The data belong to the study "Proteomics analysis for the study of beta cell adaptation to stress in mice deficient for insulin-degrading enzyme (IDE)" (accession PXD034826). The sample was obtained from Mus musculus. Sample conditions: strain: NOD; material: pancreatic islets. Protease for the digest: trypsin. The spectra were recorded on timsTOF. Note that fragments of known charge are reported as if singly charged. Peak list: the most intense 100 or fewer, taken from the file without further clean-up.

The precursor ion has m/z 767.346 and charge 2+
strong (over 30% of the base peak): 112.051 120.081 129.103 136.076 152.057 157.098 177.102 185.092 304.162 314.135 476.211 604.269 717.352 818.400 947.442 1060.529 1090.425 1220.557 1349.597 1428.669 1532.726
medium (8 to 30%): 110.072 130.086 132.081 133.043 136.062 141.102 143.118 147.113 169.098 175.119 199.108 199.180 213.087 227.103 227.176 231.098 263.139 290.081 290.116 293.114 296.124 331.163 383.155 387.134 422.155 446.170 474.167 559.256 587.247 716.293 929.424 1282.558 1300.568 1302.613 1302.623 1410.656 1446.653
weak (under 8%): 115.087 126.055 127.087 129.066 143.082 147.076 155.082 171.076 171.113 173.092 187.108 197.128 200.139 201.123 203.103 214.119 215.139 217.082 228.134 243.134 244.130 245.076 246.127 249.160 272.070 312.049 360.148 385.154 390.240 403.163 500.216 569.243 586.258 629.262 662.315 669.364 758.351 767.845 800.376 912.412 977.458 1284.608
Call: SPEC(cam)LETLQGDER
Conf.: secure
Other contenders: none
Chemical formula: C61H100N18O26S
Calculated monoisotopic mass: 1532.6777 Da
Explained intensity: 54%
Bonds covered: 11 of 12
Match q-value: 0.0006
Protein's organism: Mus musculus
Peptide ends: one end was not made by the enzyme
Order not fixed by the main ion series: G10-D11
Fragment matches: imm(C(cam)) at 133.043; a2 at 157.098; y1 at 175.119; b2 at 185.092; TL-H2O internal at 197.128; PE-CO internal at 199.108; ET-CO internal at 203.103; ET-H2O internal at 213.087; TL internal at 215.139; DE-CO internal at 217.082; PE internal at 227.103; ET internal at 231.098; LE internal at 243.134; DE internal at 245.076; EC(cam)-H2O internal at 272.070; EC(cam) internal at 290.081; b3-H2O at 296.124; y2 at 304.162; b3 at 314.135; EC(cam)L-H2O internal at 385.154; PEC(cam) internal at 387.134; EC(cam)L internal at 403.163; a4 at 446.170; b4 at 474.167; y4 at 476.211; PEC(cam)L internal at 500.216; a5 at 559.256; b5-H2O at 569.243; y5-H2O at 586.258; b5 at 587.247; y5 at 604.269; PEC(cam)LE internal at 629.262; b6 at 716.293; y6 at 717.352; y7 at 818.400; b8-H2O at 912.412; y8 at 947.442; y9 at 1060.529; y10 at 1220.557; y11 at 1349.597; y12 at 1446.653